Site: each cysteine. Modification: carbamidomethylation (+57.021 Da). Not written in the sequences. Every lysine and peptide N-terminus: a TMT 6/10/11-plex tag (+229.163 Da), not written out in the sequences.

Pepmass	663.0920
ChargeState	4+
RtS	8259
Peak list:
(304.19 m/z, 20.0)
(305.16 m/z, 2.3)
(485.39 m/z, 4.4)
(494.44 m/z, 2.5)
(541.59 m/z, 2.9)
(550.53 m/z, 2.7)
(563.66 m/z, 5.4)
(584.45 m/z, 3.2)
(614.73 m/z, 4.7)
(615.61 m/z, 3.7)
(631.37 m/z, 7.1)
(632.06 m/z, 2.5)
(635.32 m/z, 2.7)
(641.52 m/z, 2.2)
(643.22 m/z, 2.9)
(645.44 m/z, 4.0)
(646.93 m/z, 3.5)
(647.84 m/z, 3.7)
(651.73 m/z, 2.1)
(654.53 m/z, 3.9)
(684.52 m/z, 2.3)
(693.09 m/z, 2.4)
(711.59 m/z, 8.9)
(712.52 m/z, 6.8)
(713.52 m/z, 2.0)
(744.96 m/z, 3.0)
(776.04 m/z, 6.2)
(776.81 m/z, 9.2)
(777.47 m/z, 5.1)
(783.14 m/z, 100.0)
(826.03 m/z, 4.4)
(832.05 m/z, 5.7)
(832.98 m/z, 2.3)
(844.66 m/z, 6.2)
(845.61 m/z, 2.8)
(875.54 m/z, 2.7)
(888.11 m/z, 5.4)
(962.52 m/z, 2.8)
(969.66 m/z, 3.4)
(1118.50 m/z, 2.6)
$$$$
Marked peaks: 304.19 y2, 485.39 b3, 494.44 y8++, 584.45 b4, 684.52 a5, 711.59 y12++, 776.04 y13++, 776.81 b19-H2O+++, 783.14 b19+++, 832.05 b13++, 844.66 y14++, 875.54 b6, 888.11 y15++, 962.52 b7
Match: VGVVQYSHEGTFEAIRLDDER - 0.99
Modifications: only the fixed ones
Theoretical neutral mass: 2648.3397 Da
Precursor error: -0.3 ppm
Explained intensity: 66%
Backbone bonds with an ion: 8 of 20
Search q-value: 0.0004
Neutral mass: 2648.339 Da

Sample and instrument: Taxon: Mus musculus. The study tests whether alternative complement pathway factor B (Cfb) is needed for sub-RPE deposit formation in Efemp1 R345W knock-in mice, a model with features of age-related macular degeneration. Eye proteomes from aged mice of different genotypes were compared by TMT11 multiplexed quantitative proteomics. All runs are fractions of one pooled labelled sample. Protein cleavage by trypsin. Acquisition details: instrument Orbitrap Fusion Lumos, fragmentation CID. MS2 resolution: low (0.5 m/z tolerance).